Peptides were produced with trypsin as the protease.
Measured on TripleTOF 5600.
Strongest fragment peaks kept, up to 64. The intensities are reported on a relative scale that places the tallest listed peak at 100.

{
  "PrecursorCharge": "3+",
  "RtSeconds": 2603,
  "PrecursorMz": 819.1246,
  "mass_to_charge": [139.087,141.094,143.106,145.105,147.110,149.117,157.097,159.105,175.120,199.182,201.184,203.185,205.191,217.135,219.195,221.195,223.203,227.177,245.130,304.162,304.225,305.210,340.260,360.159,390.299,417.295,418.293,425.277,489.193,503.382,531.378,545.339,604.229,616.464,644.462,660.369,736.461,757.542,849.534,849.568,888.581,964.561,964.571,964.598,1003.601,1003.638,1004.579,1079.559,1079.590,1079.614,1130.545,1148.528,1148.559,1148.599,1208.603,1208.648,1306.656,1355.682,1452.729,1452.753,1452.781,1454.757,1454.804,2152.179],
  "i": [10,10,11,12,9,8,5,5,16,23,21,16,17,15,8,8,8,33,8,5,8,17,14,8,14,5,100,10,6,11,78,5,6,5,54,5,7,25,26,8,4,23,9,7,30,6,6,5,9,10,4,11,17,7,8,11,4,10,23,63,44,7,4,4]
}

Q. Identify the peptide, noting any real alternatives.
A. [iTRAQ8plex]-LIILMDPFEDDLK[iTRAQ8plex]ER (prob. 99%)

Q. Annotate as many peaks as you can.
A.
- b1, 418.29
- b2, 531.38
- y9, 1452.75
- b3, 644.46
- b6, 1003.60
- y4, 849.53
- b4, 757.54
- intact tag, 305.21
- y1, 175.12
- LM-CO internal, 217.14
- IIL internal, 340.26
- a1, 390.30
- y7, 1208.65
- a2, 503.38
- y8, 1355.68
- y4^2, 425.28
- y5, 964.57
- y6, 1079.59
- LMD internal, 360.16
- LM internal, 245.13
- y3, 736.46
- DPFE internal, 489.19
- a3, 616.46
- y2, 304.16
- b5, 888.58
- b13, 2152.18

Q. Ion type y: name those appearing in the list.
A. y1, y2, y3, y4, y5, y6, y7, y8 and y9.

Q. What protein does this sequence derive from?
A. Long-chain-fatty-acid--CoA ligase (ACSL5, A0ABI7W132), residues 261 to 275.